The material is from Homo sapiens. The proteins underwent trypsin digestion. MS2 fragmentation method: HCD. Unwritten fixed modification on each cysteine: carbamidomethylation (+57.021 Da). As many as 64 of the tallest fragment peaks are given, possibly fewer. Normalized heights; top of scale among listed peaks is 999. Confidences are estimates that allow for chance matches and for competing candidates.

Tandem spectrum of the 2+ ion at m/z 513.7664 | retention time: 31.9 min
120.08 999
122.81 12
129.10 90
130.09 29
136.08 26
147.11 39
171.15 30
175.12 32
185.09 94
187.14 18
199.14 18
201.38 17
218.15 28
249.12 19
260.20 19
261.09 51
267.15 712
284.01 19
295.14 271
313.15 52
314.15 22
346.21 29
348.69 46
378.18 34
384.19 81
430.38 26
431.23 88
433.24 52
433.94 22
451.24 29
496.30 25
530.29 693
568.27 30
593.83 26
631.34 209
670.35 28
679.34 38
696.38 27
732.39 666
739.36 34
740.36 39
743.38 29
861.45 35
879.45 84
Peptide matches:
1) FFTTPSQAK | 99%
Modifications: none | Molecular formula: C48H71N11O14 | Intensity explained: 87% | Backbone bonds with an ion: 8 of 8 | Protein match: Protein TESPA1 (TESPA1, A2RU30) | Position in protein: 185-193 | Species: Homo sapiens | Neutral mass: 1025.518 Da | Order taken from the database: none
What each peak is:
Imm-F: 120.08
y_1-H2O: 129.10
y_1-NH3: 130.09
y_1: 147.11
internal PS: 185.09
y_2: 218.15
internal FT: 249.12
a_2: 267.15
b_2: 295.14
internal PSQ: 313.15
y_3: 346.21
b_3-H2O: 378.18
internal PSQA: 384.19
y_8-H2O^2: 431.23
y_4: 433.24
y_5: 530.29
y_6: 631.34
y_7: 732.39
y_8-H2O: 861.45
y_8: 879.45